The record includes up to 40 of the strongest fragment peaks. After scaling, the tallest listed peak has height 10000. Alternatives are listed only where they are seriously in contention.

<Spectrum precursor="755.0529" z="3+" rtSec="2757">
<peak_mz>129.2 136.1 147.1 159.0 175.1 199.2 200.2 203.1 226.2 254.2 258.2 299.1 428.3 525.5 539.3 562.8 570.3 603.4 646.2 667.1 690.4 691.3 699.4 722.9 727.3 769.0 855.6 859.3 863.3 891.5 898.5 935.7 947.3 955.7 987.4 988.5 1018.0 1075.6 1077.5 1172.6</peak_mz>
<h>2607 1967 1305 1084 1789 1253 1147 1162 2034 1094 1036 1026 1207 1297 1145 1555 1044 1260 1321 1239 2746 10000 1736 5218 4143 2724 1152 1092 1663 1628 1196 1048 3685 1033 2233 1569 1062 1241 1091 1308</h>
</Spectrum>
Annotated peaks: y1 147.1, b12^2 539.3, b14^2 603.4, y6 646.2, b16^2 667.1, y7-H2O or a8 699.4, b8 727.3, y18^2 769.0, y9 859.3, y11 987.4, y11 M+1 988.5, b12 1077.5
Ranking:
1. GRENGGGVPPGVAGAGAAAAALADEK	probable, 90%
PTMs: none; Chemical formula: C94H155N31O34; Precursor mass error: +0.7 ppm; Protein: B-cell lymphoma/leukemia 11B (Bcl11b, Q99PV8); Location: 562-587; Protein's organism: Mus musculus; Order taken from the database: G1-V8, P9-V12, A13-G14, A21-E25

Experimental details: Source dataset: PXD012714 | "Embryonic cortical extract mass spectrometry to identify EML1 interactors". Source species: Mus musculus. Sample details: strain: Swiss; material: embryonic cerebral cortex lysate; time: embryonic day 13.5; extract: Strep-Tactin pull-down, on-bead tryptic digest. Proteolysis was carried out with trypsin. Peptides were fragmented with HCD and the spectra were recorded on Orbitrap Fusion. MS2 resolution: low (0.5 m/z tolerance).